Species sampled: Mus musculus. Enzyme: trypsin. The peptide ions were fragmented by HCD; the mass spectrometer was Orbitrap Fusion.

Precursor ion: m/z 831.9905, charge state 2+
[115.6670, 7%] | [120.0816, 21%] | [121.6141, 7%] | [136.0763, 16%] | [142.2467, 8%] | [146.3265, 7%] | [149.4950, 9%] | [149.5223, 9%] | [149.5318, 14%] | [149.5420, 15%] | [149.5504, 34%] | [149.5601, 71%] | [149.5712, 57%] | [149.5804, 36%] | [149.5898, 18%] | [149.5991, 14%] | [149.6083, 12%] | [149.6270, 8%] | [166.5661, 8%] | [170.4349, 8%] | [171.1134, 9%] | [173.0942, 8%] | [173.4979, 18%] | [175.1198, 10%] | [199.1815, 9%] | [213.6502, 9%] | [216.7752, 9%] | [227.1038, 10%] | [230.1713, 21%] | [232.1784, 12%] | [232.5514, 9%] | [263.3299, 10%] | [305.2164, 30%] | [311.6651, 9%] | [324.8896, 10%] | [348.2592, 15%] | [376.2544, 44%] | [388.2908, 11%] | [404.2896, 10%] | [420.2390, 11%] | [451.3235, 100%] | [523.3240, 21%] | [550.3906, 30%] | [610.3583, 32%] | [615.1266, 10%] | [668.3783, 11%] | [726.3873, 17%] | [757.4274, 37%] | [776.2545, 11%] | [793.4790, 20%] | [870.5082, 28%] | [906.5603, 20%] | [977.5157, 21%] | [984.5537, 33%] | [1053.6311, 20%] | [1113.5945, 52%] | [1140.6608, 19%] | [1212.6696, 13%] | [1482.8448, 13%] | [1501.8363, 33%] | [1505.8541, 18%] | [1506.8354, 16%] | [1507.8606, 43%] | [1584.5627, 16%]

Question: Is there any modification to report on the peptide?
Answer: Yes. Mods: a TMTpro tag on the N-terminus and a TMTpro tag on K9.

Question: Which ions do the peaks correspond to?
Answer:
ion	m/z
y1 +K(+304.21)	451.3235
y2 +V	550.3906
y4 +NE	793.4790
y5 +L	906.5603
y6 +F	1053.6311
y7 +S	1140.6608
b1 +(+304.21)-A	376.2544
b2 +F	523.3240
b3 +S	610.3583
b4 +F	757.4274
b5 +L	870.5082
b6 +N	984.5537
b7 +E	1113.5945
b8 +V	1212.6696
a1	348.2592
immonium F	120.0816
tag ion	305.2164

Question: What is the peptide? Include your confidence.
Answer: (+304.21)-AFSFLNEVK(+304.21)
Reliability: 0.99

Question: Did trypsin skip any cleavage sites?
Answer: Count: 0.

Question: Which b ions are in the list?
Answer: b1, b2, b3, b4, b5, b6, b7 and b8.